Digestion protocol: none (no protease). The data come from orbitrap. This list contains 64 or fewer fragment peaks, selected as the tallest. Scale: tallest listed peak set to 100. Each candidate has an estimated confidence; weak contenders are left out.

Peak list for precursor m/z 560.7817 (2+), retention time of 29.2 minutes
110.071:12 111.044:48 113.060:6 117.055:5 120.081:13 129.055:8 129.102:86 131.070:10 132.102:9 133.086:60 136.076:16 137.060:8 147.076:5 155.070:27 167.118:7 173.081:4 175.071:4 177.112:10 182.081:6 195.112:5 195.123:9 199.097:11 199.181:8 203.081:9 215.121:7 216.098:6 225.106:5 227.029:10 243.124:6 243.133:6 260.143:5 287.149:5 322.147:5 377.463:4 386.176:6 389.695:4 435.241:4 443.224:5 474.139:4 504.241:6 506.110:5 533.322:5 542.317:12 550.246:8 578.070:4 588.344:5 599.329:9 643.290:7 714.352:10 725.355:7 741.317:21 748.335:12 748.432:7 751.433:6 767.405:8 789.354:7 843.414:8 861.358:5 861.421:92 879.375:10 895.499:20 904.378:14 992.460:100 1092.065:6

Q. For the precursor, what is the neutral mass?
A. 1119.549 Da [(m/z − 1.00728) × 2].

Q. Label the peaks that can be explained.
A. {"y1 +L": 132.102, "y4 +HSS": 443.224, "y5 +R": 599.329, "y6 +D": 714.352, "y7 +F": 861.421, "y8 +M": 992.460, "b2 +KM": 260.143, "y7-H2O": 843.414, "internal MFDR": 550.246, "immonium H": 110.071, "immonium F": 120.081}

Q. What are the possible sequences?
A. KMFDRHSSL, probability 0.99